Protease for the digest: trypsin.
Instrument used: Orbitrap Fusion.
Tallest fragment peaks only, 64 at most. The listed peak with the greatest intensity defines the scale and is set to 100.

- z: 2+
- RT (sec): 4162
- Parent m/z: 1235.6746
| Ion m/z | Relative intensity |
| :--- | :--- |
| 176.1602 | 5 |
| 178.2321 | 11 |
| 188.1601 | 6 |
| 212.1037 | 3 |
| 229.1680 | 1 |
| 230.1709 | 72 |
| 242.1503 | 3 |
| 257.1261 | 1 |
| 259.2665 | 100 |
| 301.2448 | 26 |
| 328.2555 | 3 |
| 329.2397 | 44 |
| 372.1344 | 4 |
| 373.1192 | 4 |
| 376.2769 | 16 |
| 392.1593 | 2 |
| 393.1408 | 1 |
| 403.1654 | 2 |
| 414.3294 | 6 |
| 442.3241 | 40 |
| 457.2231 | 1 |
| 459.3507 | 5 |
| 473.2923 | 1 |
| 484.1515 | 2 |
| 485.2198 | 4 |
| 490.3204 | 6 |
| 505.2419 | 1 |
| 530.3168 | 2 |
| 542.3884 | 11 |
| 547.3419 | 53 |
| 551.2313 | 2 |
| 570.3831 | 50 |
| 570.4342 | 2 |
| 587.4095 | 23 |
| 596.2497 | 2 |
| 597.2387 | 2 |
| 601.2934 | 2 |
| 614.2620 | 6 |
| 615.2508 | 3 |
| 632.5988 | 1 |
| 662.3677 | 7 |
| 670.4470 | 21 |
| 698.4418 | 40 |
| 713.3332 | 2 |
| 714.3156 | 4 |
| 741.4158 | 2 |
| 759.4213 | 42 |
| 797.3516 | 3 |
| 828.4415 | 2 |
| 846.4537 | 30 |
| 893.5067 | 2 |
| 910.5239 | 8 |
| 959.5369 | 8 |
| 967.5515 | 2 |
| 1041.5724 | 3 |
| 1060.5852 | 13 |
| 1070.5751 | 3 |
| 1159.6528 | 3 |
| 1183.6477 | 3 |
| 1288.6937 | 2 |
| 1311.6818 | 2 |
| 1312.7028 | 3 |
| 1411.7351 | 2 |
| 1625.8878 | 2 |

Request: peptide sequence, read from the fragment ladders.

Precursor neutral mass is 2469.335 Da (m/z 1235.6746, charge state 2+).

Stepping through the y ions from the C-terminus, beginning from water plus a proton (19.018):
y1 376.2769: +357.2591 = K(+229.16)
y2 490.3204: +114.0435 = N
y3 547.3419: +57.0215 = G
y4 662.3677: +115.0258 = a gap consistent with D
y5 759.4213: +97.0536 = P
y6 846.4537: +87.0324 = S
y7 959.5369: +113.0832 = L/I
y8 1060.5852: +101.0483 = T
y9 1159.6528: +99.0676 = V
y10 1288.6937: +129.0409 = E
From the last y ion to the intact peptide (MH+): 1181.65 = residues not identified by this step

The b series goes from the N-terminus, and its starting value is a proton (1.007):
b1 329.2397: +328.2324 = V with the terminal +229.16
b2 442.3241: +113.0844 = L/I
b3 570.3831: +128.0590 = Q
b4 698.4418: +128.0587 = Q

From b 698.4418, y 1288.6937 and the neutral mass: 484.21 = residues not identified by this step

Combined: (+229.16)-VLQQ<gap 484.21>EVTLSP<gap 115.0258>GNK(+229.16). These steps give only the mass of each gap. L = Leu or Ile.

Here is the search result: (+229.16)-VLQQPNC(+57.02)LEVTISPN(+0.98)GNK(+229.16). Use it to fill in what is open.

PNC(+57.02)L accounts for the 484.21 gap (calc. 484.210).
N(+0.98) accounts for the 115.0258 gap (calc. 115.027).
Whole peptide: calculated 2469.330 Da, measured 2469.335.

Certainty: high, 99%
Peak assignments: whole tag at 230.17, y3 at 547.34, b3 at 570.38, b1 at 329.24, y5 at 759.42, b4 at 698.44, b2 at 442.32, y6 at 846.45, a1 at 301.24, a4 at 670.45, y1 at 376.28, y8 at 1060.59, a3 at 542.39, y7 at 959.54, y4 at 662.37, a2 at 414.33, PNC(+57.02)LE internal at 614.26, y2 at 490.32, PNC(+57.02) internal at 372.13, PNC(+57.02)L internal at 485.22, y9 at 1159.65, LQ internal at 242.15, PN internal at 212.10, PNC(+57.02)LEV internal at 713.33, C(+57.02)LE internal at 403.17, y3-NH3 at 530.32, y10 at 1288.69, y6-H2O at 828.44, y2-NH3 at 473.29, QQ internal at 257.13